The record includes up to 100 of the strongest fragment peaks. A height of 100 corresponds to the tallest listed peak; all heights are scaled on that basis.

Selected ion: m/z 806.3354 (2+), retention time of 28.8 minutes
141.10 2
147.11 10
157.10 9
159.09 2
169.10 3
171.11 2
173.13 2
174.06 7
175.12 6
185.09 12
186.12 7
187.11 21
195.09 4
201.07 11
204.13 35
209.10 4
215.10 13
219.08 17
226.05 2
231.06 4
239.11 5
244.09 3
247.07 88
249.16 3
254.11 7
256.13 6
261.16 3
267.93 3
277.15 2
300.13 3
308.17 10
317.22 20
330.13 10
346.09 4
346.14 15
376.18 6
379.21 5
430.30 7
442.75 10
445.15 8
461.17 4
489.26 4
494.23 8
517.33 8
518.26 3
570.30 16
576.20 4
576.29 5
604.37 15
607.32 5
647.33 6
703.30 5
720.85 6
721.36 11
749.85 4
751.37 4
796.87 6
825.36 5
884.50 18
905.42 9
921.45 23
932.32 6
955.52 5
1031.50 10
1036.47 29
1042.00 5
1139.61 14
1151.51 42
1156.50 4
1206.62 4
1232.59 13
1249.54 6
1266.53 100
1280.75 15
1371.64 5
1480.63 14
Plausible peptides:
* MDVDDDDSDSSLLGK | almost certain, 99%
Modified residues: none | Precursor mass error: -3.4 ppm | Share of listed intensity explained: 59% | Backbone bonds with an ion: 12 of 14 | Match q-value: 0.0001
Ion assignments: 147.11 y1 | 204.13 y2 | 317.22 y3 | 430.30 y4 | 517.33 y5 | 604.37 y6 | 921.45 y9 | 1036.47 y10 | 1151.51 y11 | 1266.53 y12 | 1480.63 y14 | 247.07 b2 | 346.14 b3 | 461.17 b4 | 576.20 b5 | 186.12 y2-H2O | 187.11 y2-NH3 | 219.08 a2 | 171.11 internal LG | 215.10 internal DV | 231.06 internal DD | 330.13 internal DVD | 346.09 internal DDD

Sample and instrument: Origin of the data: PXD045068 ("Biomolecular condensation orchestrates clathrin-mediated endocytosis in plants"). Origin (species): Arabidopsis thaliana. Sample conditions: strain: PSB-D; material: cell suspension culture. Proteins were cut into peptides with trypsin. The peptides were measured on Q Exactive.